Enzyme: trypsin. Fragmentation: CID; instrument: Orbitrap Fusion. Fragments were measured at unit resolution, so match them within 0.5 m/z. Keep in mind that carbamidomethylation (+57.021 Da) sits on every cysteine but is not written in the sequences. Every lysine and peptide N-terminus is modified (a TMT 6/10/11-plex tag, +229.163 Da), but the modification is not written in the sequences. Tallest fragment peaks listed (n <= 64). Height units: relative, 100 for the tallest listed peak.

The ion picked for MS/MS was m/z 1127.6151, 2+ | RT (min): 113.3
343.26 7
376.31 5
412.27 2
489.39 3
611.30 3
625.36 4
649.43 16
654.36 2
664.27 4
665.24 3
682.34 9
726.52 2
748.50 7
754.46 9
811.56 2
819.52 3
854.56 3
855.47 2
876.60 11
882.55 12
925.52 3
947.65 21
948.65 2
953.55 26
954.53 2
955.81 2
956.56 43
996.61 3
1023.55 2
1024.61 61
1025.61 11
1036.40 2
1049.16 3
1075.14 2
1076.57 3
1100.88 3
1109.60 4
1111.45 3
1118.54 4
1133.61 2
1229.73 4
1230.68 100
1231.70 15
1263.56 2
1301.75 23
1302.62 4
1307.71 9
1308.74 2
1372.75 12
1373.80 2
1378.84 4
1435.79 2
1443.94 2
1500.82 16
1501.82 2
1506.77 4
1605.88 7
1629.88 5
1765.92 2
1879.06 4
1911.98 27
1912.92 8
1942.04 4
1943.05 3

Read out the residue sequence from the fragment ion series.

Since the precursor at m/z 1127.6151 has charge 2+, its neutral mass is 2253.216 Da.

y series from the C-terminal end, starting value H2O + H+ (19.018):
y1 376.31: +357.29 = K(+229.16)
y2 489.39: +113.08 = L/I
y3 649.43: +160.04 = C(+57.02)
y4 748.50: +99.07 = V
y5 819.52: +71.02 = A
y6 876.60: +57.08 = G
y7 947.65: +71.05 = A
y8 1076.57: +128.92 = E
y9 1133.61: +57.04 = G
y10 1230.68: +97.07 = P
y11 1301.75: +71.07 = A
y12 1372.75: +71.00 = A
y(n) 1500.82: +128.07 = possibly Q, or A + G
y(n) 1629.88: +129.06 = E
y(n) 1911.98: +282.10 = a stretch of undetermined residues
Taking the last y ion from MH+ leaves 342.24 = L/I with the terminal +229.16

Stepping through the b ions from the N-terminus, beginning from a proton (1.007):
b1 343.26: +342.25 = L/I with the terminal +229.16
b(n) 625.36: +282.10 = a stretch of undetermined residues
b(n) 754.46: +129.10 = E
b(n) 811.56: +57.10 = G
b(n) 882.55: +70.99 = A
b(n) 953.55: +71.00 = A
b(n) 1024.61: +71.06 = A
b(n) 1307.71: +283.10 = possibly P + W
b(n) 1378.84: +71.13 = A
b(n) 1435.79: +56.95 = G
b(n) 1506.77: +70.98 = A
b(n) 1605.88: +99.11 = V
b(n) 1765.92: +160.04 = C(+57.02)
b(n) 1879.06: +113.14 = L/I
Going from the last b ion to the whole peptide (MH+ minus water): 357.15 = K(+229.16)

That gives L[gap 282.10]EGAAAPGEAGAVCLK; these steps do not settle the rest. L stands for leucine or isoleucine, which have the same mass.

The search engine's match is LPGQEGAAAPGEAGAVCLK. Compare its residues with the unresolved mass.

- PGQ: calculated 282.133, observed 282.10
The peptide's calculated mass is 2253.219 Da.

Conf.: 0.99
Identified fragments: y10 = 1230.68, b9 = 1024.61, y18 2+ = 956.56, y18 = 1911.98, b8 = 953.55, y11 = 1301.75, y7 = 947.65, y14 = 1500.82, y3 = 649.43, y10 13C = 1231.70, y12 = 1372.75, b7 = 882.55, b9 13C = 1025.61, y6 = 876.60, b5 = 754.46, b12 = 1307.71, y18 13C = 1912.92, y4 = 748.50, b16 = 1605.88, b1 = 343.26, y1 = 376.31, y15 = 1629.88, b15 = 1506.77, b13 = 1378.84, y11 13C = 1302.62, parent-H2O 2+ = 1118.54, b18 = 1879.06, b4 = 625.36, a7 = 854.56, y2 = 489.39, y5 = 819.52, a8 = 925.52, y8 = 1076.57, a9 = 996.61, y12 13C = 1373.80, b6 = 811.56, b8 13C = 954.53, b12 13C = 1308.74, y9 = 1133.61, b17 = 1765.92, a5 = 726.52, b14 = 1435.79, a2 = 412.27, y7 13C = 948.65, y14 13C = 1501.82